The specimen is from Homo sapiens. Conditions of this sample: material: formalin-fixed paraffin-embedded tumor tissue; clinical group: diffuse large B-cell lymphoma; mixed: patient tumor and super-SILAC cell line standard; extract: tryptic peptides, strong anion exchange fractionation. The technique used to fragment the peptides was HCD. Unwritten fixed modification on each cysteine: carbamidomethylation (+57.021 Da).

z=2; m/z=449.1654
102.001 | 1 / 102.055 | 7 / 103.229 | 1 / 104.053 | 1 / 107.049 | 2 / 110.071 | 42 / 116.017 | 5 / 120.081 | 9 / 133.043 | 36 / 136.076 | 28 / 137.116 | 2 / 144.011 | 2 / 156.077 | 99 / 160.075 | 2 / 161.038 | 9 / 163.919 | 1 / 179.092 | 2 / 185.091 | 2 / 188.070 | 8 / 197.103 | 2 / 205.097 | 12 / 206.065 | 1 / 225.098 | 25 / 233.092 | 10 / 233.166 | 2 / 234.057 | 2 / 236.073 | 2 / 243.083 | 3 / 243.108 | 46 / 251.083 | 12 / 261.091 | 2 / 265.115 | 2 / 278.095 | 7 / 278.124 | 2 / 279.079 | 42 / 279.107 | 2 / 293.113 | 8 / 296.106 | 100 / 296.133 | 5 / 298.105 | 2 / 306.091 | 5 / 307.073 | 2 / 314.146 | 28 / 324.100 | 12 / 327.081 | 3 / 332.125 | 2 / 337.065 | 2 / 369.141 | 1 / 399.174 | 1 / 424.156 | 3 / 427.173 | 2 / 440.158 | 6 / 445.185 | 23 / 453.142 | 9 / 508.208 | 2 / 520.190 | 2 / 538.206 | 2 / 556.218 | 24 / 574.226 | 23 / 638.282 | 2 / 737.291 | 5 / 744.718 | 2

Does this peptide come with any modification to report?
No, none to report.

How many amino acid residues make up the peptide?
7 residues in total.

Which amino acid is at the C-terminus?
Histidine, H.

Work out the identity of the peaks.
E immonium at 102.055, M immonium at 104.053, H immonium at 110.071, a1 at 133.043, Y immonium at 136.076, y1 at 156.077, y2-H2O at 225.098, y2 at 243.108, internal EM at 261.091, internal YE-CO at 265.115, internal YE at 293.113, a2 at 296.106, y3-H2O at 296.133, b2-H2O at 306.091, y3 at 314.146, b2 at 324.100, internal EMA at 332.125, y4-H2O at 427.173, precursor-H2O^2+ at 440.158, y4 at 445.185, b3 at 453.142, y5-H2O at 556.218, y5 at 574.226, y6 at 737.291

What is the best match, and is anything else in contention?
CYEMASH (confidence 99%)

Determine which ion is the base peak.
You are looking at a2 at m/z 296.106, which corresponds to the first 2 residues (CY), charge 1+, minus CO.

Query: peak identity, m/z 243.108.
mz=243.108; ion=y2; description=the last 2 residues (SH), charge 1+